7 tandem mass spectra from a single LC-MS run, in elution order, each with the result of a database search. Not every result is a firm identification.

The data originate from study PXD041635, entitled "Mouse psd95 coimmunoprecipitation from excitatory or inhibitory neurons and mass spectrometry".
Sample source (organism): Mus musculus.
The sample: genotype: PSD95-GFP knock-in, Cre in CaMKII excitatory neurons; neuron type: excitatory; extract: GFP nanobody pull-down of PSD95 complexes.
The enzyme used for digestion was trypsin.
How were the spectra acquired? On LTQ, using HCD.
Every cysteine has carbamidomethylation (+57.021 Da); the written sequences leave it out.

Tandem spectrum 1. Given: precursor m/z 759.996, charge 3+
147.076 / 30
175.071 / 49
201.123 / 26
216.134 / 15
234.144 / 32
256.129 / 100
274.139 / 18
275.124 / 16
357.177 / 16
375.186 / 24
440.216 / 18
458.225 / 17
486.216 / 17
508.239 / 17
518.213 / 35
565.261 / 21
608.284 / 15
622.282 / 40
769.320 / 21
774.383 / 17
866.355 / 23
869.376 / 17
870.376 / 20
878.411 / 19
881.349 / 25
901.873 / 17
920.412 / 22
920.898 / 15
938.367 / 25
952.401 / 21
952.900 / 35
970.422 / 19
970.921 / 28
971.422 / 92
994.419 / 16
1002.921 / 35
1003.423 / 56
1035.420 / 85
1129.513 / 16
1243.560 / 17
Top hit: SSVTTAGHHHNNPGSGY(ph)M(ox)LSK (high, 98%)
Elemental formula: C91H141N30O35PS; Matched intensity: 86%; Observed mass: 2276.966 Da
Fragment annotation: 234.144 y2; 881.349 y7; 938.367 y8; 1035.420 y9; 518.213 y9^2; 769.320 y13^2; 866.355 y15^2; 901.873 y16^2; 952.401 y17^2; 1002.921 y18^2; 175.071 b2; 274.139 b3; 375.186 b4; 878.411 b9; 508.239 b10^2; 1129.513 b11; 565.261 b11^2; 1243.560 b12; 622.282 b12^2; 216.134 y2-18; 971.422 y9-64; 486.216 y9-64^2; 970.921 y18-64^2; 256.129 b3-18; 357.177 b4-18; 458.225 b5-18; 147.076 a2; 201.123 internal-VT; 275.124 internal-HH; 952.900 y17^2 iso1; 1003.423 y18^2 iso1

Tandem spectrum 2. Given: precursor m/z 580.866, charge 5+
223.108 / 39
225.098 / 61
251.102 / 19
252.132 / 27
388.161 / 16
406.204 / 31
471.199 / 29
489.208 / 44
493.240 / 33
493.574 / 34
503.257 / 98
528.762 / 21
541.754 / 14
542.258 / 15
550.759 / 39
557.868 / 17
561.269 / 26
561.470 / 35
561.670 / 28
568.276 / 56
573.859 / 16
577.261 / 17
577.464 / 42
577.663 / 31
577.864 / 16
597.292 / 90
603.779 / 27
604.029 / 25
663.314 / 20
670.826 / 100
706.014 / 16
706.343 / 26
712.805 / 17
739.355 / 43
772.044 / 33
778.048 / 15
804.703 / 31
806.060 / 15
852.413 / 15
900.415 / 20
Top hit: HSYTPTTSRS(ph)PQHFHRPGNEPSSGR (low, 60%); or HSYTPTTS(ph)RSPQHFHRPGNEPSSGR (very low, 15%); or HSYTPT(ph)TSRSPQHFHRPGNEPSSGR (very low, 10%); or HSYTPTT(ph)SRSPQHFHRPGNEPSSGR (very low, 5%)
Observed mass: 2899.294 Da
Fragment annotation, assuming the first: 406.204 y4; 503.257 y5; 252.132 y5^2; 900.415 y9; 528.762 y10^2; 597.292 y11^2; 670.826 y12^2; 739.355 y13^2; 493.240 y13^3; 568.276 y15^3; 804.703 y21^3; 225.098 b2; 388.161 b3; 489.208 b4; 471.199 b4-18; 550.759 b10-98^2; 663.314 b12-98^2; 561.269 precursor-98^5; 577.261 precursor-18^5; 577.464 precursor-17^5; 223.108 internal-SY-28; 251.102 internal-SY; 493.574 y13^3 iso1; 561.470 precursor-98^5 iso1; 561.670 precursor-98^5 iso2; 577.663 precursor-17^5 iso1; 577.864 precursor-17^5 iso2

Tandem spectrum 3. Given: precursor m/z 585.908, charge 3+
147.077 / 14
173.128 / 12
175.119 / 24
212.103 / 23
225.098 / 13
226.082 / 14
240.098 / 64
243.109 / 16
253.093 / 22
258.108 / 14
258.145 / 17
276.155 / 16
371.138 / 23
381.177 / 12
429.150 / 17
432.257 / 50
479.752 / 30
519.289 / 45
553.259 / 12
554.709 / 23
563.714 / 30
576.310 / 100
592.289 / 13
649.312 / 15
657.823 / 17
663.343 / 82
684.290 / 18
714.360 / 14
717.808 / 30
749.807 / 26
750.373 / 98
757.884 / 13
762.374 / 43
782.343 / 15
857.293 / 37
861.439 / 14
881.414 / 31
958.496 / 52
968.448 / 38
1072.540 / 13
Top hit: EQMM(ox)N(deam)HSMSSGSGSLR (high, 98%)
Elemental formula: C66H110N22O28S3; Matched intensity: 66%; Observed mass: 1754.702 Da
Fragment annotation: 175.119 y1; 432.257 y4; 519.289 y5; 576.310 y6; 663.343 y7; 750.373 y8; 881.414 y9; 968.448 y10; 553.259 y11^2; 684.290 y13^2; 749.807 y14^2; 258.108 b2; 717.808 y14-64^2; 240.098 b2-18; 371.138 b3-18; 857.293 b7-18; 429.150 b7-18^2; 225.098 internal-HS; 253.093 internal-N(deam)H; 258.145 internal-GSL

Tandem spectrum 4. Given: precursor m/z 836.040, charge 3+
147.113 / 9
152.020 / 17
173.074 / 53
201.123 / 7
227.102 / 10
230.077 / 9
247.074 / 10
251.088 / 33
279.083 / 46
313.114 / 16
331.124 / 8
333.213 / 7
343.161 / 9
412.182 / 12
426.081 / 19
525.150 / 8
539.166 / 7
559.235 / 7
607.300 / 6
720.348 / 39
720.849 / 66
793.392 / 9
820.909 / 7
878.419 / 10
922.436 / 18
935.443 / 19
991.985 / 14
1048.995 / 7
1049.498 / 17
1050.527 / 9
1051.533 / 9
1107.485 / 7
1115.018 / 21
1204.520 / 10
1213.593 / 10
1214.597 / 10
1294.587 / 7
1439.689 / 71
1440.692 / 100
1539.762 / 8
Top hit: VCM(ox)DLN(deam)DTVPEYKETTEESVK as its M+2 isotope (fairly high, 90%)
Elemental formula: C104H166N24O43S2; Matched intensity: 50%; Observed mass: 2505.098 Da (M+2 peak)
Fragment annotation: 147.113 y1; 333.213 y3; 793.392 y7; 922.436 y8; 1050.527 y9; 1213.593 y10; 607.300 y10^2; 1439.689 y12; 720.348 y12^2; 1049.498 y18^2; 720.849 y12^2 iso1; 1051.533 y9 iso1; 1214.597 y10 iso1; 1440.692 y12 iso1

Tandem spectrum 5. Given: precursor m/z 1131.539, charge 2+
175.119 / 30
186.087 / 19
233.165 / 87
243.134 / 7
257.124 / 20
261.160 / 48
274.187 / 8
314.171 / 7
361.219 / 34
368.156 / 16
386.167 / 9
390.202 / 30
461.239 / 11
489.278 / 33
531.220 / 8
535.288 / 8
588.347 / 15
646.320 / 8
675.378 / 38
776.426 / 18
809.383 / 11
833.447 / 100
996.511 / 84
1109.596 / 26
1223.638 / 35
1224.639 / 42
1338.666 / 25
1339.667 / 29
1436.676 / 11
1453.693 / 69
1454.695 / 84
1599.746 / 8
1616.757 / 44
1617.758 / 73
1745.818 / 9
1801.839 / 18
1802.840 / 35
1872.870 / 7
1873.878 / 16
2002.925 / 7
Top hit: FIEAGQYN(deam)DNLYGTSVQSVR (fairly high, 85%); or FIEAGQYNDN(deam)LYGTSVQSVR (very low, 10%)
Elemental formula: C99H148N26O35; Matched intensity: 94%; Observed mass: 2261.063 Da
Fragment annotation, assuming the first: 175.119 y1; 274.187 y2; 361.219 y3; 489.278 y4; 588.347 y5; 675.378 y6; 776.426 y7; 833.447 y8; 996.511 y9; 1109.596 y10; 1223.638 y11; 1338.666 y12; 1453.693 y13; 1616.757 y14; 1801.839 y16; 1872.870 y17; 261.160 b2; 390.202 b3; 461.239 b4; 646.320 b6; 809.383 b7; 1436.676 y13-17; 233.165 a2; 186.087 internal-GQ; 243.134 internal-IE; 257.124 internal-AGQ; 314.171 internal-IEA; 386.167 internal-EAGQ; 1224.639 y11 iso1; 1339.667 y12 iso1; 1454.695 y13 iso1; 1617.758 y14 iso1; 1802.840 y16 iso1

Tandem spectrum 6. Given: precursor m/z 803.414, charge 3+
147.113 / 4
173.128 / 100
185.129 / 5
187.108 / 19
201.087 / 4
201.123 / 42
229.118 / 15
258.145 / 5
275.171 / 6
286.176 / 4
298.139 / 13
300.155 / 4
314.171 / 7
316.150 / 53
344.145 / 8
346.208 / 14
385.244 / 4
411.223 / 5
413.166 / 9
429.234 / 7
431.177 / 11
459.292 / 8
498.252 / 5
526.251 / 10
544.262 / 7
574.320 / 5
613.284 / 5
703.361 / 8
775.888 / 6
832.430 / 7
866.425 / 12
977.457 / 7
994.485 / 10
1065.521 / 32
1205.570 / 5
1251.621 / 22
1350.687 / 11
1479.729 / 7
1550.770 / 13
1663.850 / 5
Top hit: VVWNASSKFQTSSQKWHMQK as its M+1 isotope (very low, 20%); or GPMPRAGAQGAAAITTSGSTKPPGAR (very low, 5%)
Observed mass: 2407.220 Da (M+1 peak)
Fragment annotation, assuming the first: 147.113 y1; 275.171 y2; 429.234 y6^2; 1663.850 y13; 832.430 y13^2; 1550.770 b14; 775.888 b14^2; 258.145 y2-17; 526.251 y4-17

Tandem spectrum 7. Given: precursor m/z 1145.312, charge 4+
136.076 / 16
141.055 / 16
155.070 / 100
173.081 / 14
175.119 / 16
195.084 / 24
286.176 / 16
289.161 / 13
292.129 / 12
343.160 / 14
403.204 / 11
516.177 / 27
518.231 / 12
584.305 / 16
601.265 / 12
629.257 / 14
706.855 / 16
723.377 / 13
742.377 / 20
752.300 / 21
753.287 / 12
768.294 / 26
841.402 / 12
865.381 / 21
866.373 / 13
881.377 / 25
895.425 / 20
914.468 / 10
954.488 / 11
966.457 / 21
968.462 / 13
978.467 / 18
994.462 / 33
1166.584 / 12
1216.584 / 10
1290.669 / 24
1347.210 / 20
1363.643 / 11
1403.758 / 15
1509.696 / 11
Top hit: VDTLYGEINFLKYLFDTELSQIQTHVSDTNVILSM(diox)DNNR (low, 40%)
Observed mass: 4577.219 Da
Fragment annotation: 175.119 y1; 289.161 y2; 403.204 y3; 518.231 y4; 768.294 y6; 881.377 y7; 994.462 y8; 136.076 imm(Y)